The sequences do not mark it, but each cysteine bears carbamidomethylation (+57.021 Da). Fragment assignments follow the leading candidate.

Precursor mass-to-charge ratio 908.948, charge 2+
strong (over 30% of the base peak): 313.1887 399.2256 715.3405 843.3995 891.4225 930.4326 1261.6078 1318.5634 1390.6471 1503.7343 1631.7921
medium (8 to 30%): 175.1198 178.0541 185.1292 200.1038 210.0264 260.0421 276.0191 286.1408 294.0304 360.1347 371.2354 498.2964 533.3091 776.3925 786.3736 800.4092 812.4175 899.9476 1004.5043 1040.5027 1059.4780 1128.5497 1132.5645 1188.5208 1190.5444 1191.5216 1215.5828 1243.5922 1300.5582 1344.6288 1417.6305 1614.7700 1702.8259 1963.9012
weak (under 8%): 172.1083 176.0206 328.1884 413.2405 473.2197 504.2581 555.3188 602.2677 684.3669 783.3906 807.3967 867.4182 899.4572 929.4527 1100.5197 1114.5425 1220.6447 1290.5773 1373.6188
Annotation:
y_1 +R 175.1198
y_4 +TKE 533.3091
y_6 +NE 776.3925
y_7 +D 891.4225
y_8 +L 1004.5043
y_9 +Q 1132.5645
y_10 +E 1261.6078
y_11 +E 1390.6471
y_12 +L 1503.7343
y_13 +Q 1631.7921
y_14 +A 1702.8259
b_2 +IA 185.1292
b_3 +Q 313.1887
b_5 +LE 555.3188
b_7 +EQ 812.4175
y_10-H2O 1243.5922
y_11-NH3 1373.6188
y_13-NH3 1614.7700
y_13-H2O++ 807.3967
y_14-NH3++ 843.3995
precursor-H2O++ 899.4572
precursor-NH3++ 899.9476
internal AQ-CO 172.1083
internal AQ 200.1038
Match: IAQLEEQLDNETKER as its M+1 isotope
Reliability: very likely
Competing matches: none found
Modified residues: none; Molecular formula: C75H126N22O30; Explained intensity: 44%; Precursor neutral mass: 1815.881 Da (M+1 peak)

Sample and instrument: The material is from Homo sapiens. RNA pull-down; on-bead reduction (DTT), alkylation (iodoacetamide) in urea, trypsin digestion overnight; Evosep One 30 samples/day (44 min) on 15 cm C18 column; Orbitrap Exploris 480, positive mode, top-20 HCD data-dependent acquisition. Enzyme: trypsin. The instrument was Orbitrap Exploris 480. Fragment peaks have been charge-reduced to 1+ wherever their charge could be determined.